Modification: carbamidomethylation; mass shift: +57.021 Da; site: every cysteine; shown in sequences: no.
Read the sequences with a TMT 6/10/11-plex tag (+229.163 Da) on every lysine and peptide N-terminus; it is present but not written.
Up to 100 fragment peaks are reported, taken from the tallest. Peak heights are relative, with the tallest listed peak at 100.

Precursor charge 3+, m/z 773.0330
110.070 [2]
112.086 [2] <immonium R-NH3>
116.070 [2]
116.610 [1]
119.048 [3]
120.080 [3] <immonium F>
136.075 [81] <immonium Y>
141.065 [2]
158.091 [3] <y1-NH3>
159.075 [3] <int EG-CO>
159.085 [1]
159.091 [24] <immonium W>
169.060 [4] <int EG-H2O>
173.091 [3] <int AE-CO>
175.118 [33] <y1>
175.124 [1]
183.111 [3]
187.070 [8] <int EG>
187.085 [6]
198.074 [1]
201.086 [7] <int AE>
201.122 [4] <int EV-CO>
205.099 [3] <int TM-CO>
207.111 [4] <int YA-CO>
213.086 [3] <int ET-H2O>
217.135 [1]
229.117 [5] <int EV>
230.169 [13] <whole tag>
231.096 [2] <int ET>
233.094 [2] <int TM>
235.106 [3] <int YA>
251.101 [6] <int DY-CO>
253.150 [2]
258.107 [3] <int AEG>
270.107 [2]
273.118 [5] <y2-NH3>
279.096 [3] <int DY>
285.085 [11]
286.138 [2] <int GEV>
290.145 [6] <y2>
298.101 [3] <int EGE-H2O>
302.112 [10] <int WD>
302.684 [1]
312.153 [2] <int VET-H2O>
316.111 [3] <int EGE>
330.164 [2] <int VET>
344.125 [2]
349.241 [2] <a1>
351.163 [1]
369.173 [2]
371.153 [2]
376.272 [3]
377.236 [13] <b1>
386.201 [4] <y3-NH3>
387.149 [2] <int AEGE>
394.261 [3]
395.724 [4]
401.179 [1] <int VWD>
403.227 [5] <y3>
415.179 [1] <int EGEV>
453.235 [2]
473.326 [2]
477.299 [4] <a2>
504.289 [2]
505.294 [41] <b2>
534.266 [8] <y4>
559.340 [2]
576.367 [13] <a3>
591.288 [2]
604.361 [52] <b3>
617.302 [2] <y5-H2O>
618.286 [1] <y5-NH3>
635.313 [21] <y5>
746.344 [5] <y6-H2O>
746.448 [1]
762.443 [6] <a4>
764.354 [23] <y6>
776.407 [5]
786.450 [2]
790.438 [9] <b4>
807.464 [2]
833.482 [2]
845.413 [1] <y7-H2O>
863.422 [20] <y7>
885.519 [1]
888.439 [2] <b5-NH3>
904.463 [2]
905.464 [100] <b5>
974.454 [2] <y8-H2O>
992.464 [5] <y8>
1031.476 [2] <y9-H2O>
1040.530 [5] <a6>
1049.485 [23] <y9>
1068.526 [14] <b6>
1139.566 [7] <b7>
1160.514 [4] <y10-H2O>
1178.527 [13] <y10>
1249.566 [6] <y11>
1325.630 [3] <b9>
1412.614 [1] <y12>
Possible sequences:
1. FQVWDYAEGEVETMLDR, 99%
PTMs: only the fixed ones
Monoisotopic mass: 2316.0935 Da
Precursor mass error: -7.1 ppm
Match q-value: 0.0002

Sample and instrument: The peptides come from proteins digested with trypsin. Ion dissociation was performed by HCD.